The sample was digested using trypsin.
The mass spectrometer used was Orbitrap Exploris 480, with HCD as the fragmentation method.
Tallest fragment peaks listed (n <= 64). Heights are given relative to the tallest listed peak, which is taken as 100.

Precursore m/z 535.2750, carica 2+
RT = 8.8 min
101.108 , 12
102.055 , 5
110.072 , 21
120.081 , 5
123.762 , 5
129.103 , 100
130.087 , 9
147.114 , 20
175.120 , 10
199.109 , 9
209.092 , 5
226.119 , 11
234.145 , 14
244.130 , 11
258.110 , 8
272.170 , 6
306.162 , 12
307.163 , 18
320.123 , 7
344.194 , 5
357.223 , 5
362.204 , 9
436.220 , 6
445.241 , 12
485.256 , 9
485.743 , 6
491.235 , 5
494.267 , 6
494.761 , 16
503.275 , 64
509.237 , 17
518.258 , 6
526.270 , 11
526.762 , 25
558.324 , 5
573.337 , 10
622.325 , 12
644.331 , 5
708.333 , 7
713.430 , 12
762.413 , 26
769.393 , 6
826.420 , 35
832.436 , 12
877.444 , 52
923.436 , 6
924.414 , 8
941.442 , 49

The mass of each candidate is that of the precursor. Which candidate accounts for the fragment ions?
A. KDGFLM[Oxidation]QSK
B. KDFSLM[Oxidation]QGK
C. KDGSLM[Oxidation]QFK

KDGFLM[Oxidation]QSK, option A. The number of matched b and y ions is 11 for A, 5 for B and 6 for C.

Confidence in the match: 99%
Ion assignments: 147.114 (y(1)), 234.145 (y(2)), 362.204 (y(3)), 509.237 (y(4)), 622.325 (y(5)), 769.393 (y(6)), 826.420 (y(7)), 941.442 (y(8)), 244.130 (b(2)), 708.333 (b(6)), 923.436 (b(8)), 129.103 (y(1)-H2O), 130.087 (y(1)-NH3), 344.194 (y(3)-H2O), 445.241 (y(4)-CH4SO), 491.235 (y(4)-H2O), 558.324 (y(5)-CH4SO), 762.413 (y(7)-CH4SO), 877.444 (y(8)-CH4SO), 924.414 (y(8)-NH3), 226.119 (b(2)-H2O), 101.108 (a(1)), 503.275 (prec-CH4SO^2), 526.270 (prec-H2O^2), 526.762 (prec-NH3^2), 320.123 (int(DGF)), 120.081 (immonium F)